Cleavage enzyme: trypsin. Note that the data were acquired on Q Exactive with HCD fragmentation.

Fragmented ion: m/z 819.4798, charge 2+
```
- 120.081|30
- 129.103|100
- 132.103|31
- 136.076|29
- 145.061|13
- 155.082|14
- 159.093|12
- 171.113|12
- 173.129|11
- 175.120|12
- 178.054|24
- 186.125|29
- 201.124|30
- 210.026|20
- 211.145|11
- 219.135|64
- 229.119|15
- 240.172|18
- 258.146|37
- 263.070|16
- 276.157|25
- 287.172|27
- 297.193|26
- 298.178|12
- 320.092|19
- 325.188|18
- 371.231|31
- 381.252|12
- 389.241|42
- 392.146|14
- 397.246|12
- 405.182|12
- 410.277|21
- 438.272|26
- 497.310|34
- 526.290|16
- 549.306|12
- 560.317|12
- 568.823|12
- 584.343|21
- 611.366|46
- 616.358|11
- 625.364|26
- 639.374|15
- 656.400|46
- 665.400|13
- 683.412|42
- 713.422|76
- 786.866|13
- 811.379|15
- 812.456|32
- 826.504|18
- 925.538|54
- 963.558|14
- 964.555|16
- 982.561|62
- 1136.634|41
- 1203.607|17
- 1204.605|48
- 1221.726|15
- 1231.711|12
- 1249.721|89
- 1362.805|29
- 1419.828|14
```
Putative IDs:
- TGKPLSVELGPGILGSI [very high]
Modifications: none | Error: +3.1 ppm | Matched intensity: 68% | Cleavages seen: 12 of 16 | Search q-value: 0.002 | Specificity: one end was not made by the enzyme | Order not fixed by the main ion series: T1-K3, P4-L5, P11-G12
Peak labels: 132.103 y(1) | 145.061 int(GS) | 155.082 int(GP) | 171.113 int(LG) | 186.125 int(GK) | 201.124 y(2)-H2O | 211.145 int(PL) | 219.135 y(2) | 229.119 int(VE) | 258.146 y(3)-H2O | 276.157 y(3) | 287.172 b(3) | 298.178 int(PLS) | 325.188 int(LGPG) | 371.231 y(4)-H2O | 381.252 int(PGIL) | 389.241 y(4) | 397.246 int(PLSV) | 438.272 int(PGILG) | 497.310 b(5) | 526.290 int(PLSVE) | 568.823 b(12)(2+) | 584.343 b(6) | 616.358 b(13)-H2O(2+) | 625.364 b(13)(2+) | 639.374 int(PLSVEL) | 656.400 y(7) | 665.400 b(7)-H2O | 683.412 b(7) | 713.422 y(8) | 812.456 b(8) | 826.504 y(9) | 925.538 b(9) | 964.555 b(10)-H2O | 982.561 b(10) | 1136.634 b(12) | 1221.726 a(13) | 1231.711 b(13)-H2O | 1249.721 b(13) | 1362.805 b(14) | 1419.828 b(15)